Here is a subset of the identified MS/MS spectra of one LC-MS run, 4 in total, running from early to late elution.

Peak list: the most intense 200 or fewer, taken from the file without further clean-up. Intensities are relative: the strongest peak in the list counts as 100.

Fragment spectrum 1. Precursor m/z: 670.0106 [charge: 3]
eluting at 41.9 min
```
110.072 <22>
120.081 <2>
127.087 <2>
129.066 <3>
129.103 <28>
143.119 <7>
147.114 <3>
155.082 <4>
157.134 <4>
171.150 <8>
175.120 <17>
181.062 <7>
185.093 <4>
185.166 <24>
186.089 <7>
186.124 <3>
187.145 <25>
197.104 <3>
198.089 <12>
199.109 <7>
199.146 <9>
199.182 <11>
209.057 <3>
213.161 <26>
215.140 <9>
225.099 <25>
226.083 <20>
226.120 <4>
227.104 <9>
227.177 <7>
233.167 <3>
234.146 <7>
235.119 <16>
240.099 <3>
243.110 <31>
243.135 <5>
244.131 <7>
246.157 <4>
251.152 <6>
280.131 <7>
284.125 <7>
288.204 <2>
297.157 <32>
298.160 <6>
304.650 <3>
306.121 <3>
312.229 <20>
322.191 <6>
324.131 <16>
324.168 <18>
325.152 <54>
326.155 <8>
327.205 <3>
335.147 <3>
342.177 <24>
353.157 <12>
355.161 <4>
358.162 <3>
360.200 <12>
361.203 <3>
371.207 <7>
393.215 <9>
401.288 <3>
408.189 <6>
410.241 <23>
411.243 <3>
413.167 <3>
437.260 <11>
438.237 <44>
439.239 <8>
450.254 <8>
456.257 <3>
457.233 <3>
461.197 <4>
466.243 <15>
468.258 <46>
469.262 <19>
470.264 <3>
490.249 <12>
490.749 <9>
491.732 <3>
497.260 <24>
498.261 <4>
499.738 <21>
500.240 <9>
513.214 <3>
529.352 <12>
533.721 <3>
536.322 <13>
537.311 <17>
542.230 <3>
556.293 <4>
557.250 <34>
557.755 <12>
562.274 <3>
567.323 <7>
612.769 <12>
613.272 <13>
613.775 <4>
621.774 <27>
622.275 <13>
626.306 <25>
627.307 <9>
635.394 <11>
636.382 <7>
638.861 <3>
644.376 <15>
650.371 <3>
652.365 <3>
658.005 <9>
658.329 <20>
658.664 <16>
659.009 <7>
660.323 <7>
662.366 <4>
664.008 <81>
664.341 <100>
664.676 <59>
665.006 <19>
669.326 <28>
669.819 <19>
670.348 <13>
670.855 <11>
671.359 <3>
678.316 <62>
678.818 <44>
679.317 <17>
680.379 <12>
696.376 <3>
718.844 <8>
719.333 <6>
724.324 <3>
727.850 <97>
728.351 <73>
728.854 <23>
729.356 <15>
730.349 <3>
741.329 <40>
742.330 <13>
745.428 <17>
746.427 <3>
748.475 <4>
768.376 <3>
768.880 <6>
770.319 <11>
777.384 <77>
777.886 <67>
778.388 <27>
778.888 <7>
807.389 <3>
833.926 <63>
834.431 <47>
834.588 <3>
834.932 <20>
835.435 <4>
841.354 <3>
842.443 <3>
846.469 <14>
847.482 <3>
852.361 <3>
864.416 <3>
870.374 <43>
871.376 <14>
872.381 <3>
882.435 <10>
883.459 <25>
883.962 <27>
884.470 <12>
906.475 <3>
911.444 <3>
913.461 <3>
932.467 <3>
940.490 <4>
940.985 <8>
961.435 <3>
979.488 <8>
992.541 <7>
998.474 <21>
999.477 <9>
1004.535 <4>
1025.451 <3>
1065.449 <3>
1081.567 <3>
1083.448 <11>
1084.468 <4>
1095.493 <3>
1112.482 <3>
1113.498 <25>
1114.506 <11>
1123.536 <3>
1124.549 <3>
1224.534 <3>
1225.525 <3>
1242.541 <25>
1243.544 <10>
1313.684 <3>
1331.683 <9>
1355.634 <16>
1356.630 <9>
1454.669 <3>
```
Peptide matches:
  QNVLVVLEDKEDEHNAR: 0.99
Precursor mass error: +3.9 ppm
Observed mass: 2007.010 Da
Assigned peaks: 175.120: y1; 246.157: y2; 360.200: y3; 497.260: y4; 626.306: y5; 741.329: y6; 870.374: y7; 998.474: y8; 499.738: y8^2; 1113.498: y9; 557.250: y9^2; 1242.541: y10; 621.774: y10^2; 1355.634: y11; 678.316: y11^2; 727.850: y12^2; 777.384: y13^2; 833.926: y14^2; 883.459: y15^2; 940.490: y16^2; 243.110: b2; 342.177: b3; 304.650: y5-H2O^2; 852.361: y7-H2O; 1095.493: y9-H2O; 1224.534: y10-H2O; 612.769: y10-H2O^2; 718.844: y12-H2O^2; 719.333: y12-NH3^2; 768.376: y13-H2O^2; 225.099: b2-H2O; 226.083: b2-NH3; 324.168: b3-H2O; 325.152: b3-NH3; 438.237: b4-NH3; 536.322: b5-H2O; 635.394: b6-H2O; 748.475: b7-H2O; 992.541: b9-H2O; 664.008: parent-H2O^3; 171.150: int VV-CO; 185.166: int VL-CO; 186.089: int NA; 199.146: int VV; 213.161: int VL; 215.140: int LE-CO; 243.135: int LE; 244.131: int DK; 312.229: int VLV; 327.205: int NVL; 358.162: int LED; 457.233: int VLED; 110.072: immonium H; 326.155: b3-NH3 M+1; 361.203: y3 M+1; 439.239: b4-NH3 M+1; 498.261: y4 M+1; 500.240: y8^2 M+1; 557.755: y9^2 M+1; 613.272: y10-H2O^2 M+1; 613.775: y10-H2O^2 M+2; 622.275: y10^2 M+1; 627.307: y5 M+1; 664.341: parent-H2O^3 M+1; 664.676: parent-H2O^3 M+2; 665.006: parent-H2O^3 M+3; 678.818: y11^2 M+1; 679.317: y11^2 M+2; 728.351: y12^2 M+1; 728.854: y12^2 M+2; 729.356: y12^2 M+3; 742.330: y6 M+1; 768.880: y13-H2O^2 M+1; 777.886: y13^2 M+1; 778.388: y13^2 M+2; 778.888: y13^2 M+3; 834.431: y14^2 M+1; 834.932: y14^2 M+2; 835.435: y14^2 M+3; 871.376: y7 M+1; 872.381: y7 M+2; 883.962: y15^2 M+1; 884.470: y15^2 M+2; 940.985: y16^2 M+1; 999.477: y8 M+1; 1114.506: y9 M+1; 1243.544: y10 M+1; 1356.630: y11 M+1

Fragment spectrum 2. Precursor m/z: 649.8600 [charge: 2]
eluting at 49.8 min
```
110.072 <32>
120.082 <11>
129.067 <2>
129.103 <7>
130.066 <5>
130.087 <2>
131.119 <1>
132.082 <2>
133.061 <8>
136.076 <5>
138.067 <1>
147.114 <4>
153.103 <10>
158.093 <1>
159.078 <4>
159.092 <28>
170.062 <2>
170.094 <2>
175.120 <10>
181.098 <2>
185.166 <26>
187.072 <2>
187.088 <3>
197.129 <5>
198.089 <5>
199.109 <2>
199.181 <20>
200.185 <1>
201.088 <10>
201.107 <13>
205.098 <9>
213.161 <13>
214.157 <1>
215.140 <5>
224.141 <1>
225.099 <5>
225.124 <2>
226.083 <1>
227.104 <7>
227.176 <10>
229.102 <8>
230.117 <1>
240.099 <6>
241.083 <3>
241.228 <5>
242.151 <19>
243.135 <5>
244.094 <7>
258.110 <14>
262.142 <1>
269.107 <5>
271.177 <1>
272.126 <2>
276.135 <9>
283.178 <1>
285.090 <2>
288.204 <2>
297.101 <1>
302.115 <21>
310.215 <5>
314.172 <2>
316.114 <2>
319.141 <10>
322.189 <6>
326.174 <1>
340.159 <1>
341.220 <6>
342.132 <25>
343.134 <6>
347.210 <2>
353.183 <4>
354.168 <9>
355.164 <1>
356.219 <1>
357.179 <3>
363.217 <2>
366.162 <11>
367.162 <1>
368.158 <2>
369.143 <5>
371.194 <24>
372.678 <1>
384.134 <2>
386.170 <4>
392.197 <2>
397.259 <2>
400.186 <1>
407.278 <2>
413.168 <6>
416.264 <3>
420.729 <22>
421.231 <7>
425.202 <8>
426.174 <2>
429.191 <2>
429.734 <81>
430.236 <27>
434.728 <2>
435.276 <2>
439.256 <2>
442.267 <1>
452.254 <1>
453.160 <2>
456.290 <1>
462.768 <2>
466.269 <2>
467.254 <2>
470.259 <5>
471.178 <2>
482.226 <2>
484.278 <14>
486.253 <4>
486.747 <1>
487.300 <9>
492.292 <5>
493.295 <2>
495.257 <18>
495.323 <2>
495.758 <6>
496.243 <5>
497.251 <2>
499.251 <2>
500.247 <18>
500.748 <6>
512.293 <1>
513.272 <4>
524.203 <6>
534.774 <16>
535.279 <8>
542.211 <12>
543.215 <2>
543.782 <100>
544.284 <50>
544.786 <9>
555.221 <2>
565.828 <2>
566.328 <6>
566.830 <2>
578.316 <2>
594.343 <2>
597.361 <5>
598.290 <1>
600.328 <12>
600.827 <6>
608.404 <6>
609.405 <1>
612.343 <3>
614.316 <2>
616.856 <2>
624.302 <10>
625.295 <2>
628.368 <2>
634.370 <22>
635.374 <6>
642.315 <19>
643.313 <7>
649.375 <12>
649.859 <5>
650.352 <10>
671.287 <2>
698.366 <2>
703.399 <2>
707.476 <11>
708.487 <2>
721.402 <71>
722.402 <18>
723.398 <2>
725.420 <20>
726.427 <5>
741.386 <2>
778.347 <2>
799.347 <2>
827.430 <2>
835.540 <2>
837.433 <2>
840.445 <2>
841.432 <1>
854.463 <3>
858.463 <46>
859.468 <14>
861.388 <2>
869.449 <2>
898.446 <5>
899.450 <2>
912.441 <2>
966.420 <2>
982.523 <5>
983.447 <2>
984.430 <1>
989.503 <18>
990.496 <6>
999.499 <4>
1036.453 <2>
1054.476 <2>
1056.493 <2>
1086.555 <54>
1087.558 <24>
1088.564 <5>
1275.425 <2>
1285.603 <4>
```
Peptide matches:
  VLPMHSFAQLR: 0.99
Precursor mass error: +6.9 ppm
Observed mass: 1297.705 Da
Assigned peaks: 175.120: y1; 288.204: y2; 416.264: y3; 487.300: y4; 634.370: y5; 721.402: y6; 858.463: y7; 429.734: y7^2; 989.503: y8; 495.257: y8^2; 1086.555: y9; 543.782: y9^2; 600.328: y10^2; 213.161: b2; 310.215: b3; 578.316: b5; 158.093: y1-NH3; 271.177: y2-NH3; 703.399: y6-H2O; 840.445: y7-H2O; 841.432: y7-NH3; 420.729: y7-H2O^2; 486.253: y8-H2O^2; 486.747: y8-NH3^2; 534.774: y9-H2O^2; 185.166: a2; 649.859: parent^2; 201.107: int PM-CO; 214.157: int QL-CO; 225.099: int HS; 229.102: int PM; 242.151: int QL; 269.107: int MH; 366.162: int PMH; 110.072: immonium H; 120.082: immonium F; 367.162: int PMH M+1; 421.231: y7-H2O^2 M+1; 430.236: y7^2 M+1; 495.758: y8^2 M+1; 535.279: y9-H2O^2 M+1; 544.284: y9^2 M+1; 544.786: y9^2 M+2; 600.827: y10^2 M+1; 635.374: y5 M+1; 722.402: y6 M+1; 859.468: y7 M+1; 1087.558: y9 M+1; 1088.564: y9 M+2

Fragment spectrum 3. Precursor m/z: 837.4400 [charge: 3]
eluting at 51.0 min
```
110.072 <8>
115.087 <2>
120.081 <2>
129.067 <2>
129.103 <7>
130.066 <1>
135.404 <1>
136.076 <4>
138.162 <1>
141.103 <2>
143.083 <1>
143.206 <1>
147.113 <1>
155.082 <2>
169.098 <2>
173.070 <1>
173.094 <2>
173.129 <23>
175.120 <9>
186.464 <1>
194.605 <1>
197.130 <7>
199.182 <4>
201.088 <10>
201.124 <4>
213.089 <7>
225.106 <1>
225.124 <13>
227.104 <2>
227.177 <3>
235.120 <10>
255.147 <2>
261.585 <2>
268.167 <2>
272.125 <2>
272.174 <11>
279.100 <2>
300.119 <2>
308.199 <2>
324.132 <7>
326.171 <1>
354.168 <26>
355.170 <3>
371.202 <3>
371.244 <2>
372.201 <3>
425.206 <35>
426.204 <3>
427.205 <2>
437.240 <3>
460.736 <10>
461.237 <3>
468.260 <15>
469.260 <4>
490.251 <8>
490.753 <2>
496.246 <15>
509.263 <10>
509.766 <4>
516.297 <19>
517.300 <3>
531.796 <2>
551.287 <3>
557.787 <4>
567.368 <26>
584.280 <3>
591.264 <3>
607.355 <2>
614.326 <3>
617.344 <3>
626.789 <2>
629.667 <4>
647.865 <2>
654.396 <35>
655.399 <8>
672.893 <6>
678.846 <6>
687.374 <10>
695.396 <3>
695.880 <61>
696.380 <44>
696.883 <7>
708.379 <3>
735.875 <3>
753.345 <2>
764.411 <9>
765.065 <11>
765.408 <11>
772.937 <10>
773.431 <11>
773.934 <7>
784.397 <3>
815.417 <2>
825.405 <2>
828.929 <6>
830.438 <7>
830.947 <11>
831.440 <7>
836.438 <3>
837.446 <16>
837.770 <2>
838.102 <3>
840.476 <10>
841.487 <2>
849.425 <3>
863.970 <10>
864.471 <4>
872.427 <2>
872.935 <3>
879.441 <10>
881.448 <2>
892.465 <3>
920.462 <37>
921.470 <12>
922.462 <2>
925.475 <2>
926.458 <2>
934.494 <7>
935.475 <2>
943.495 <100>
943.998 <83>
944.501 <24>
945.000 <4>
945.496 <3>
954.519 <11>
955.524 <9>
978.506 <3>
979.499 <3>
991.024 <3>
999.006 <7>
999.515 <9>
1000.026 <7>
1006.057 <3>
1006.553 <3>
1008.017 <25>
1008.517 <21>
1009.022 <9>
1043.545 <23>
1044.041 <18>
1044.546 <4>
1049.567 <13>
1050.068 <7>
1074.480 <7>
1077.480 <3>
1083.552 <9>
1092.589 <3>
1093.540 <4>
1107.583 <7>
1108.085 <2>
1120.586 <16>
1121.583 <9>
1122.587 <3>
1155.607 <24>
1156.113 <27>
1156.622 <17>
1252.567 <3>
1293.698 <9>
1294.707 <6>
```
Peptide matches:
  SLPDSGARPPAAPPLQ[Deamidated]NWSPVVPR: 0.85
Precursor mass error: -3.8 ppm
Observed mass: 2509.298 Da
Assigned peaks: 175.120: y1; 272.174: y2; 371.244: y3; 567.368: y5; 654.396: y6; 840.476: y7; 954.519: y8; 1293.698: y11; 695.880: y12^2; 863.970: y16^2; 1006.057: y19^2; 1049.567: y20^2; 1155.607: y22^2; 201.124: b2; 784.397: b8; 881.448: b9; 978.506: b10; 1120.586: b12; 255.147: y2-NH3; 920.462: b18-NH3^2; 173.129: a2; 1092.589: a12; 837.446: parent^3; 300.119: int PDS; 308.199: int PPL; 326.171: int LPD; 372.201: int SGAR; 437.240: int PPLQ[Deamidated]; 551.287: int PPLQ[Deamidated]N; 584.280: int PDSGAR; 655.399: y6 M+1; 696.380: y12^2 M+1; 696.883: y12^2 M+2; 841.487: y7 M+1; 864.471: y16^2 M+1; 955.524: y8 M+1; 1006.553: y19^2 M+1; 1050.068: y20^2 M+1; 1121.583: b12 M+1; 1122.587: b12 M+2; 1156.113: y22^2 M+1; 1156.622: y22^2 M+2; 1294.707: y11 M+1

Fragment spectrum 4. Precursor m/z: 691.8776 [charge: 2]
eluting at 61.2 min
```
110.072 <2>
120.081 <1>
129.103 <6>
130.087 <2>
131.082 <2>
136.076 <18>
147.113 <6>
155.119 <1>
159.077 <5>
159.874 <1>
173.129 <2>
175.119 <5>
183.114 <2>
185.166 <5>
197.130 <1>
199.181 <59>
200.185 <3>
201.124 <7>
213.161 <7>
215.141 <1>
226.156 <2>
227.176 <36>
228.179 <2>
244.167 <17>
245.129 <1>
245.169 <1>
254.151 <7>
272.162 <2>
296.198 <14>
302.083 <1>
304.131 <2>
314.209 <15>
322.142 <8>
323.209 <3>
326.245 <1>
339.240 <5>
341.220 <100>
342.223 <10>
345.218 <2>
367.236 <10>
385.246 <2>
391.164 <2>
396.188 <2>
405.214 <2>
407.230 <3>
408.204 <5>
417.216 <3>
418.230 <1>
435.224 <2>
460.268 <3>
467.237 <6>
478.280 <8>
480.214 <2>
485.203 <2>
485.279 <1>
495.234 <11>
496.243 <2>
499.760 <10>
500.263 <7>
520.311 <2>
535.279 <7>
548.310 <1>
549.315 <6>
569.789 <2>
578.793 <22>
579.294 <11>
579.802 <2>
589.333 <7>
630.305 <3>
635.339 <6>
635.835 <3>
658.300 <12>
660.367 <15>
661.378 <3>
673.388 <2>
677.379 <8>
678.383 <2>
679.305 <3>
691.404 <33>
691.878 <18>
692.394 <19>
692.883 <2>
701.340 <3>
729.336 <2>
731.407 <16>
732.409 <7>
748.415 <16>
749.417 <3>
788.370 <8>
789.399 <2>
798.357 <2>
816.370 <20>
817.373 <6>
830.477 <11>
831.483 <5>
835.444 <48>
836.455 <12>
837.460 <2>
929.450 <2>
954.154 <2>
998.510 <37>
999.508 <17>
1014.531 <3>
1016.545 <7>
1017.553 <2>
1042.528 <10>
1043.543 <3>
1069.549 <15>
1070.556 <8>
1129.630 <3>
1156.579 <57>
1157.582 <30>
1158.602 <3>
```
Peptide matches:
  LLSAYSAQAHPPK: 0.99
Precursor mass error: +3.8 ppm
Observed mass: 1381.741 Da
Assigned peaks: 147.113: y1; 244.167: y2; 341.220: y3; 478.280: y4; 549.315: y5; 677.379: y6; 748.415: y7; 835.444: y8; 418.230: y8^2; 998.510: y9; 499.760: y9^2; 1069.549: y10; 535.279: y10^2; 1156.579: y11; 578.793: y11^2; 227.176: b2; 314.209: b3; 385.246: b4; 548.310: b5; 635.339: b6; 1042.528: b10; 129.103: y1-H2O; 130.087: y1-NH3; 226.156: y2-H2O; 323.209: y3-H2O; 460.268: y4-H2O; 569.789: y11-H2O^2; 296.198: b3-H2O; 367.236: b4-H2O; 199.181: a2; 691.878: parent^2; 131.082: int SA-CO; 159.077: int SA; 173.129: int LS-CO; 183.114: int LS-H2O; 201.124: int LS; 254.151: int LSA-H2O; 272.162: int LSA; 304.131: int SAY-H2O; 322.142: int SAY; 408.204: int AQAH; 435.224: int LSAY; 110.072: immonium H; 136.076: immonium Y; 200.185: a2 M+1; 228.179: b2 M+1; 245.169: y2 M+1; 342.223: y3 M+1; 500.263: y9^2 M+1; 579.294: y11^2 M+1; 678.383: y6 M+1; 749.417: y7 M+1; 999.508: y9 M+1; 1070.556: y10 M+1; 1157.582: y11 M+1
Probably mixed in: VLIYNGQLDIIVAAALTER, 3+, precursor 691.40. Ions: 175.119: y1; 213.161: b2; 326.245: b3; 405.214: y3; 589.333: y5; 660.367: y6; 731.407: y7; 830.477: y8; 1016.545: b9; 1129.630: b10

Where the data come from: The analysed material came from Homo sapiens. The data were collected using HCD fragmentation.